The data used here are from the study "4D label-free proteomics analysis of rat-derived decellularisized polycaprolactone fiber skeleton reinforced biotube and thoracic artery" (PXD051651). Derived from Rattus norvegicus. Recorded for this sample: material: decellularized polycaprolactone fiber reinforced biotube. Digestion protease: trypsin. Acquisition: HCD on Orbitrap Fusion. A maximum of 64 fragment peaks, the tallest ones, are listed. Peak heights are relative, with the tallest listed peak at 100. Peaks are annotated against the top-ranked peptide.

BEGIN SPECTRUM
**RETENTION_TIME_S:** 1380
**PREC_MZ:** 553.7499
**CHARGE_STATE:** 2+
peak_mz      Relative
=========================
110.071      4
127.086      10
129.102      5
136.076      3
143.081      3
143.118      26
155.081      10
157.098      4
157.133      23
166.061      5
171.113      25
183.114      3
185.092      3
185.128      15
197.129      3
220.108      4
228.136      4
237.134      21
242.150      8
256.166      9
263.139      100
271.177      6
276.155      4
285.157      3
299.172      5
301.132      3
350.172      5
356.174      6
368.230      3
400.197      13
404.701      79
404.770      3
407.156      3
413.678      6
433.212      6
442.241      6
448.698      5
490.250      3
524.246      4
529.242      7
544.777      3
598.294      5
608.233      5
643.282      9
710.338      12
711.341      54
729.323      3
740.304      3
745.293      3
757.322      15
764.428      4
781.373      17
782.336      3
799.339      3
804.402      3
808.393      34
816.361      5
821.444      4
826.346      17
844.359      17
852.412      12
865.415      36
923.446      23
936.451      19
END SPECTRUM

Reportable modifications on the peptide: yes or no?
Negative.

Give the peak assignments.
* 263.14 = y2
* 350.17 = y3
* 237.13 = b2
* 400.20 = b3
* 529.24 = b4
* 643.28 = b5
* 757.32 = b6
* 844.36 = b7
* 740.30 = b6-NH3
* 826.35 = b7-H2O
* 413.68 = b7-H2O^2+
* 816.36 = a7
* 407.16 = int. YEN
* 110.07 = Imm-H
* 136.08 = Imm-Y

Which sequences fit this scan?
{"VHYENNSPF": "confident"}

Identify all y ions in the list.
y2 and y3.

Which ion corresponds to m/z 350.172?
Peak at m/z 350.172, assigned y3: the last 3 residues (SPF), charge 1+.

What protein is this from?
Dolichyl-diphosphooligosaccharide--protein glycosyltransferase subunit 1 (Rpn1, P07153), residues 214 to 222.